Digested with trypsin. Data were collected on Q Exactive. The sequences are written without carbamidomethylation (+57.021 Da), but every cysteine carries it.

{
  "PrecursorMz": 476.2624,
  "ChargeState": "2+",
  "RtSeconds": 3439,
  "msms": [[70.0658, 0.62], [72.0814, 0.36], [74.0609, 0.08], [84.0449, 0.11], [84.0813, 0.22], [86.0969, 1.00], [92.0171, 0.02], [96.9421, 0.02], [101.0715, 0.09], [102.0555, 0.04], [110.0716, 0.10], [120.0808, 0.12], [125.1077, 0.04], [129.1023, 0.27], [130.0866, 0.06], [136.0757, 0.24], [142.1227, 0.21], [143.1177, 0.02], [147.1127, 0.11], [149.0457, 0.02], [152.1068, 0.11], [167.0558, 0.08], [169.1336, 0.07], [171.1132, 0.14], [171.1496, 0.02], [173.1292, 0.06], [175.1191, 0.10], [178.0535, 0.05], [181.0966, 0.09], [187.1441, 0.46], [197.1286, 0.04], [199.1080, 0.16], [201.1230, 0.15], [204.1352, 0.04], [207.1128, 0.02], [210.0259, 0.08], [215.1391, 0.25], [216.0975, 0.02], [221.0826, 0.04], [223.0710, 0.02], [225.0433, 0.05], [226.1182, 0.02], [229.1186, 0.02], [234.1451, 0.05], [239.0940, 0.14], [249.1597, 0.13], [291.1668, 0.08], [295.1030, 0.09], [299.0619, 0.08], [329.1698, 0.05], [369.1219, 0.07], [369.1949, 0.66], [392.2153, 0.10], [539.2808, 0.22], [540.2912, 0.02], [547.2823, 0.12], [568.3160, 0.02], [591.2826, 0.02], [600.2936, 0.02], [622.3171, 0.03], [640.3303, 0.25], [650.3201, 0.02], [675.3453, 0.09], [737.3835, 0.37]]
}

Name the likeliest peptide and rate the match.
#1 LTPTFTSGK, 0.99

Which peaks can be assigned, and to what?
86.0969 L/I immonium; 369.1949 y7++; 70.0658 P immonium; 187.1441 a2; 737.3835 y7; 129.1023 y1-H2O; 640.3303 y6; 215.1391 b2; 539.2808 y5; 84.0813 K-NH3 immonium; 199.1080 int. TP; 171.1132 int. TP-CO; 120.0808 F immonium; 147.1127 y1; 392.2153 y4; 181.0966 int. TP-H2O; 74.0609 T immonium; 291.1668 y3; 130.0866 y1-NH3; 197.1286 b2-H2O; 204.1352 y2; 622.3171 y6-H2O

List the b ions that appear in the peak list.
b2.

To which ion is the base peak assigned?
It is L/I immonium at m/z 86.0969: the immonium ion of leucine or isoleucine.

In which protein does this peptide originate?
Cytochrome P450 6a2 (Cyp6a2, P33270), residues 133 to 141; the same sequence is also encoded elsewhere (other genes: 3).

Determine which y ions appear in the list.
y1, y2, y3, y4, y5, y6 and y7.